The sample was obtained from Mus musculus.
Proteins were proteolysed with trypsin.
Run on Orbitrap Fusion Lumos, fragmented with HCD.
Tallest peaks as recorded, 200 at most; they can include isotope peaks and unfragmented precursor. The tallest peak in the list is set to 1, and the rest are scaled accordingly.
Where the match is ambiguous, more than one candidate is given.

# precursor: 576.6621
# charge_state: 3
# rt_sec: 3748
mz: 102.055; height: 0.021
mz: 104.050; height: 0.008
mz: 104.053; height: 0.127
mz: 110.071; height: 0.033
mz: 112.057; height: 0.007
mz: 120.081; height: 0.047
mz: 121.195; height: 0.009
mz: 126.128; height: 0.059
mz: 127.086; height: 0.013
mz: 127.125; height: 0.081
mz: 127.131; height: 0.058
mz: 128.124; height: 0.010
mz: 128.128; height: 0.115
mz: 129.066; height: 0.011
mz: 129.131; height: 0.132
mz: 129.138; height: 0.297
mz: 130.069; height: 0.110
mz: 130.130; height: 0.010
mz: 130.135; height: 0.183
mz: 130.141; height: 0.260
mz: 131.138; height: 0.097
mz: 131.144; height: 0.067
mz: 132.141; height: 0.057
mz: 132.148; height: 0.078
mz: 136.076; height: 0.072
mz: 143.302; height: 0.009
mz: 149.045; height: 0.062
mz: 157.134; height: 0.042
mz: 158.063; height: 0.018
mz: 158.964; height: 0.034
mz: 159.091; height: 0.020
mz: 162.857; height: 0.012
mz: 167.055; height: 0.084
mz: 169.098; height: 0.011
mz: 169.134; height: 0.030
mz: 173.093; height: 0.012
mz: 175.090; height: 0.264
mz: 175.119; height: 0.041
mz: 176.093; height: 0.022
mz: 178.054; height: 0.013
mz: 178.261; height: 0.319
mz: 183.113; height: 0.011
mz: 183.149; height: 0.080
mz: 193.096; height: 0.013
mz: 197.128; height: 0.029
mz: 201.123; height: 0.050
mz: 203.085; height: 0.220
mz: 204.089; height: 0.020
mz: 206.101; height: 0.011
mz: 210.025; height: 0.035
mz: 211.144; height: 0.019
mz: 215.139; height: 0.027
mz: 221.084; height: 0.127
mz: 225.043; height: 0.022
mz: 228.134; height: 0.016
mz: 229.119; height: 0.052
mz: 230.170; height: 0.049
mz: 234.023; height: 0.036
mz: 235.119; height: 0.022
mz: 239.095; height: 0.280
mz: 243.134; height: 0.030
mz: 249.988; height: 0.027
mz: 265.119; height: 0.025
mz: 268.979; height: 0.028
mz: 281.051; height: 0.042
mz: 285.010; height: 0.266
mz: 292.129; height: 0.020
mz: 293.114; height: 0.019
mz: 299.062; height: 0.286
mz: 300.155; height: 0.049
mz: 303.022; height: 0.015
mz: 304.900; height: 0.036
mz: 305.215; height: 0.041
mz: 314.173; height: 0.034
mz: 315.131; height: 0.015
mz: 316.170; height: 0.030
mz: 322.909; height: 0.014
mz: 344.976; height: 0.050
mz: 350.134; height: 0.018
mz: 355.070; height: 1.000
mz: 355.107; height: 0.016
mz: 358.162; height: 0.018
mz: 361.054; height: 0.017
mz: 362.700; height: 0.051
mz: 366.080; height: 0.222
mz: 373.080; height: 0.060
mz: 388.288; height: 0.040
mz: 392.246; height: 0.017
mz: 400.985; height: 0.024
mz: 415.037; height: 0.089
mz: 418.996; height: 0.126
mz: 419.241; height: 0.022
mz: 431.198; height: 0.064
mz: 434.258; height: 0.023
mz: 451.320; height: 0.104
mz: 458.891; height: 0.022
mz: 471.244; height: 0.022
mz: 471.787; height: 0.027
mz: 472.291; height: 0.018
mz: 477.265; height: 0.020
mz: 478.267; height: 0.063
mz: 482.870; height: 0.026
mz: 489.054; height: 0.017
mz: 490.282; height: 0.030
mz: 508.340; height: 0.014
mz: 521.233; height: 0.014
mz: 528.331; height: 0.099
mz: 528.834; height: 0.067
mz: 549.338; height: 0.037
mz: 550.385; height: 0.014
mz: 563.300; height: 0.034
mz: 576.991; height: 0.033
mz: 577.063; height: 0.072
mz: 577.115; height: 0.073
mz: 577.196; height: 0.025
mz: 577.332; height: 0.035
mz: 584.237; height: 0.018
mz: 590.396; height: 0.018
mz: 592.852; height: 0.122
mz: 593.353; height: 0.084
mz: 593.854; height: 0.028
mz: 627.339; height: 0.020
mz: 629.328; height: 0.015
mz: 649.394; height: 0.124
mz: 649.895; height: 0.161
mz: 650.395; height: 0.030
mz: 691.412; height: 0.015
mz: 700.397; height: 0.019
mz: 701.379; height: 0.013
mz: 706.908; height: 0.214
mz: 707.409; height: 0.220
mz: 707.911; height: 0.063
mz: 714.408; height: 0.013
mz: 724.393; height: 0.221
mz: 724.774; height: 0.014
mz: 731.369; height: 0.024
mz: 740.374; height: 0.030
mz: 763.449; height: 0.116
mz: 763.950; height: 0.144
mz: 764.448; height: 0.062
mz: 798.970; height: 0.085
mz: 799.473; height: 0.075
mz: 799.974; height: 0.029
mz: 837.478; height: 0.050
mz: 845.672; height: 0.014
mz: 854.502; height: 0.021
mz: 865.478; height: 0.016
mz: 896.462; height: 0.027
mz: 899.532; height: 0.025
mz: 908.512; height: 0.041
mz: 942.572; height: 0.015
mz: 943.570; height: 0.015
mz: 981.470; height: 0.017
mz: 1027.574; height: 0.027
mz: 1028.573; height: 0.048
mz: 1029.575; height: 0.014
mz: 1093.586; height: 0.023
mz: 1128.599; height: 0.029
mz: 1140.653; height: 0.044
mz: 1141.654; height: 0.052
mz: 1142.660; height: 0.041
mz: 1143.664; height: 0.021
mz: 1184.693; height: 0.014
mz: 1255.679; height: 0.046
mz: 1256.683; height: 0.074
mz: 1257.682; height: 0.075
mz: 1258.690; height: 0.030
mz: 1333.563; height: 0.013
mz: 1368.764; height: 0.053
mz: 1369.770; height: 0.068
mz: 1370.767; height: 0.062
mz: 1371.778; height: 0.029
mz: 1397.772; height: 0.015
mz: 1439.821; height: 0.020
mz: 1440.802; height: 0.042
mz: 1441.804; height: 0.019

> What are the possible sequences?
#1 MALDIEIATYRK[+304.2071] 0.99

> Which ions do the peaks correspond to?
451.320 y1, 942.572 y5, 471.787 y5^2, 528.331 y6^2, 1184.693 y7, 592.852 y7^2, 649.394 y8^2, 706.908 y9^2, 763.449 y10^2, 798.970 y11^2, 203.085 b2, 316.170 b3, 431.198 b4, 590.396 y2-NH3, 854.502 y4-NH3, 175.090 a2, 300.155 int(ALD), 314.173 int(EIA), 358.162 int(DIE), 471.244 int(LDIE), 102.055 E immonium, 104.053 M immonium, 136.076 Y immonium, 305.215 cleaved tag, 126.128 reporter, 127.125 reporter, 127.131 reporter, 128.124 reporter, 128.128 reporter, 129.131 reporter, 129.138 reporter, 130.130 reporter, 130.135 reporter, 130.141 reporter, 131.138 reporter, 131.144 reporter, 132.141 reporter, 132.148 reporter, 176.093 a2+i, 204.089 b2+i, 472.291 y5^2+i, 528.834 y6^2+i, 593.353 y7^2+i, 593.854 y7^2+2i, 649.895 y8^2+i, 650.395 y8^2+2i, 707.409 y9^2+i, 707.911 y9^2+2i, 763.950 y10^2+i, 764.448 y10^2+2i, 799.473 y11^2+i, 799.974 y11^2+2i, 943.570 y5+i